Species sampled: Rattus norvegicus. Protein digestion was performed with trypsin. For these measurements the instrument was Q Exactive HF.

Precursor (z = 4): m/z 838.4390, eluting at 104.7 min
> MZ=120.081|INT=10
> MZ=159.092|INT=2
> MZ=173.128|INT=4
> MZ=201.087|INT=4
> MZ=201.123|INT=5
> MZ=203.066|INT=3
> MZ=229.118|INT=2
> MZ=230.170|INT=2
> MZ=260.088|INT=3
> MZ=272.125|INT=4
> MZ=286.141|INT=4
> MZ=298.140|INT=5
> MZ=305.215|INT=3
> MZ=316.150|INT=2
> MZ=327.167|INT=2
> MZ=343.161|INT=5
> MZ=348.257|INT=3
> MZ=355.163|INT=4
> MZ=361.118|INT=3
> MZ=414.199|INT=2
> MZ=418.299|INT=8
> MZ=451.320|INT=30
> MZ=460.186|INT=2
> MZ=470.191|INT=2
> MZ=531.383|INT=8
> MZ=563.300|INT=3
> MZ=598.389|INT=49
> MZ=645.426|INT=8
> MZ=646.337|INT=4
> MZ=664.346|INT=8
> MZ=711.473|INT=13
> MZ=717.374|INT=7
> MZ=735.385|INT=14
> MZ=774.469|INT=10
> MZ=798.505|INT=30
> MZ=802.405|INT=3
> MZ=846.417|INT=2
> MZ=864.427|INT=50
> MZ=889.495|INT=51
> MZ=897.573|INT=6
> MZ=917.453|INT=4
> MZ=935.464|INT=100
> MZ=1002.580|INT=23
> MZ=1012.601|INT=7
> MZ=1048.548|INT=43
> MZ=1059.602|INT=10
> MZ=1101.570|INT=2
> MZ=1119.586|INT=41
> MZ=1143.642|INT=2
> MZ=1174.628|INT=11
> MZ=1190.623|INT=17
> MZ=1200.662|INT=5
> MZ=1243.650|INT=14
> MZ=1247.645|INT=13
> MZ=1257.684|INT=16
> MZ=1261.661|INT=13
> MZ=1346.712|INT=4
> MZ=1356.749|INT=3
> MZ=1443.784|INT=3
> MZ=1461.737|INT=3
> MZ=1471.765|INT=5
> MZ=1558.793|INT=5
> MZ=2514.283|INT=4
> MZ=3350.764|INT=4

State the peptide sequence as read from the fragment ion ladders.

The neutral mass calculated from the precursor m/z 838.4390 and charge 4+ is 3349.727 Da.

For the y series, read from the C-terminus and start from water plus a proton (19.018):
y1 451.320: +432.302 = K(+304.21)
y2 598.389: +147.069 = F
y3 711.473: +113.084 = L/I
y4 798.505: +87.032 = S
y5 897.573: +99.068 = V
y6 1012.601: +115.028 = D
y7 1143.642: +131.041 = M
y8 1200.662: +57.020 = G
y9 1257.684: +57.022 = G
y10 1356.749: +99.065 = V
y11 1443.784: +87.035 = S
MH+ minus the last y ion: 1906.95 = a stretch that the mass alone does not identify

With a proton (1.007) as the starting point, the b ladder from the N-terminus reads:
b2 563.300: +562.293 = maybe E + E, after taking off the terminal +304.21
b3 664.346: +101.046 = T
b4 735.385: +71.039 = A
b5 864.427: +129.042 = E
b6 935.464: +71.037 = A
b7 1048.548: +113.084 = L/I
b8 1119.586: +71.038 = A
b9 1190.623: +71.037 = A
b10 1247.645: +57.022 = G
b11 1346.712: +99.067 = V
b12 1461.737: +115.025 = D

From b 1461.737, y 1443.784 and the neutral mass: 446.22 = a stretch that the mass alone does not identify

Combined: <gap 562.293>TAEALAAGVD<gap 446.22>SVGGMDVSLFK[+304.2071]. These steps give only the mass of each gap. L = Leu or Ile.

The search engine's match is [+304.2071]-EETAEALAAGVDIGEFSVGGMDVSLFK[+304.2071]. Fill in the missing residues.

562.293 Da is [+304.2071]-EE, whose residues add up to 562.292.
446.22 Da is IGEF, whose residues add up to 446.217.
The whole peptide comes to 3349.725 Da, against 3349.727 measured.

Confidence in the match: confident, 99%
Identified fragments:
935.464 → b6+
864.427 → b5+
598.389 → y2+
1048.548 → b7+
1119.586 → b8+
798.505 → y4+
451.320 → y1+
1190.623 → b9+
1257.684 → y9+
735.385 → b4+
711.473 → y3+
1247.645 → b10+
120.081 → imm F
664.346 → b3+
717.374 → b4-H2O+
1012.601 → y6+
897.573 → y5+
201.123 → int. SL
343.161 → int. AGVD
1200.662 → y8+
173.128 → int. SL-CO
201.087 → int. AE
646.337 → b3-H2O+
1346.712 → b11+
917.453 → b6-H2O+
272.125 → int. AEA
286.141 → int. DIG
1443.784 → y11+
361.118 → int. GGMD
1356.749 → y10+
563.300 → b2+
305.215 → tag ion
1461.737 → b12+
846.417 → b5-H2O+
1101.570 → b8-H2O+
1143.642 → y7+
229.118 → int. DI